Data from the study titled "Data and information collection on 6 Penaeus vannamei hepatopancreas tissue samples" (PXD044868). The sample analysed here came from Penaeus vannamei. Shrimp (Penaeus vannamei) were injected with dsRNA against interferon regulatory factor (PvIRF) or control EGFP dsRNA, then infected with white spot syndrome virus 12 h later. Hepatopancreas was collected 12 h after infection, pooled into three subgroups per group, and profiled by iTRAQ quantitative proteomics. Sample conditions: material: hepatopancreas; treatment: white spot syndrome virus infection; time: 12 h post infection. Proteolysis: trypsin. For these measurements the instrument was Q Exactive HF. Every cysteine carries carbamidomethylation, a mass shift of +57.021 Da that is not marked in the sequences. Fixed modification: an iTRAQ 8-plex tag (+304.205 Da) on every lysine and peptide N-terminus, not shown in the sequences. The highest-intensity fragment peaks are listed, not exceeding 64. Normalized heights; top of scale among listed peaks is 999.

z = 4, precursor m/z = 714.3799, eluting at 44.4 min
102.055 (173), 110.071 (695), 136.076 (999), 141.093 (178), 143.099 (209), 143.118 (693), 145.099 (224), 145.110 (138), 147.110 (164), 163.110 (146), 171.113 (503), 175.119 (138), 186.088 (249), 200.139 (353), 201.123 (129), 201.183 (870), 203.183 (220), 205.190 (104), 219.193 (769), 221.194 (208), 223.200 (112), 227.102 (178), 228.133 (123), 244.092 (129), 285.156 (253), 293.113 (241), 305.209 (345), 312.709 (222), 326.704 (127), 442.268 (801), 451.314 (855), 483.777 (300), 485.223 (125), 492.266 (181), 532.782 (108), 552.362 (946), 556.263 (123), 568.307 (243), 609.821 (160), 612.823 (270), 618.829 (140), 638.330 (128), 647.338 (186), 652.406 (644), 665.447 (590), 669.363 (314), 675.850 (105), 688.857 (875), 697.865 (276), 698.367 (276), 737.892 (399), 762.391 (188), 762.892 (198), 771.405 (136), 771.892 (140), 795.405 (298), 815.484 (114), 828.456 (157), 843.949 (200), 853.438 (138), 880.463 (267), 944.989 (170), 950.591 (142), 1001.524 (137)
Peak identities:
  451.31 y_1
  552.36 y_2
  665.45 y_3
  950.59 y_6
  442.27 b_1
  652.41 b_3
  326.70 b_3²⁺
  532.78 b_7²⁺
  568.31 b_8²⁺
  618.83 b_9²⁺
  647.34 b_10²⁺
  697.87 b_11²⁺
  771.41 b_12²⁺
  609.82 b_9-H2O²⁺
  638.33 b_10-H2O²⁺
  688.86 b_11-H2O²⁺
  762.39 b_12-H2O²⁺
  227.10 internal PE
  244.09 internal AGD
  293.11 internal YE
  102.06 E immonium
  110.07 H immonium
  136.08 Y immonium
  305.21 tag ion
  698.37 b_11²⁺ M+1
  762.89 b_12-H2O²⁺ M+1
Candidate sequences:
* HPIPEEGATGTFYEAGDILTK: firm, 99%
Mods: only the fixed ones
Molecular formula: C115[13C]14H200N30[15N]2O40
Monoisotopic mass: 2853.5010 Da
Bonds covered: 12 of 20
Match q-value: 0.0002
From protein: Peptidase M13 N-terminal domain-containing protein (C7M84_011757, A0A423T0G7)
Observed mass: 2853.490 Da
Order taken from the database: P2-I3, P4-G7, Y13-A15, G16-I18